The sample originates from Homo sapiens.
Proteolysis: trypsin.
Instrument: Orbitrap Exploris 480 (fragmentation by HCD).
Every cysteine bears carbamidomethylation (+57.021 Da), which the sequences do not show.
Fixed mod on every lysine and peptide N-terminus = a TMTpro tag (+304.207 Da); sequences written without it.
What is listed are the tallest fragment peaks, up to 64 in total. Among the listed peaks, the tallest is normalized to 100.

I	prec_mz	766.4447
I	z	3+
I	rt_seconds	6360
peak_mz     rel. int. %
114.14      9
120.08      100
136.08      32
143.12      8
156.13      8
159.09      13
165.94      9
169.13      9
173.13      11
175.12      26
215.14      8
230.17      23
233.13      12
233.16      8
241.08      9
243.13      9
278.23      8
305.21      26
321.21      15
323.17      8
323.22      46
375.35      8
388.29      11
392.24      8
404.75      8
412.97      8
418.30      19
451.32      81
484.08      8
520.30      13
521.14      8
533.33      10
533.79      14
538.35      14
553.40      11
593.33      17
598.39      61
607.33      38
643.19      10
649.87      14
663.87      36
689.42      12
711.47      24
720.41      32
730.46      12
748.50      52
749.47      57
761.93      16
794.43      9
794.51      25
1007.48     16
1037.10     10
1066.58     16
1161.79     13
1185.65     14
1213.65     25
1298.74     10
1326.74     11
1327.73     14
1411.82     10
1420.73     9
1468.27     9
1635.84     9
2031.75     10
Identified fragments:
* 120.08 = F immonium
* 451.32 = y1
* 598.39 = y2
* 607.33 = b7 2+
* 663.87 = b8 2+
* 720.41 = b9 2+
* 305.21 = whole tag
* 1213.65 = b7
* 794.51 = y4-CH4SO
* 711.47 = y3
* 1066.58 = b6
* 1185.65 = a7
* 1327.73 = b8 isotope
* 533.79 = b6 2+
* 689.42 = b3
* 1326.74 = b8
* 1298.74 = a8
Peptide candidates: {"RLDFTEFLLM[Oxidation]IFK": "98%"}
Monoisotopic mass: 2296.3150 Da
Error: -1.2 ppm
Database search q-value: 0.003
Measured neutral mass: 2296.312 Da
Order not shown by the fragments: R1-D3, F4-E6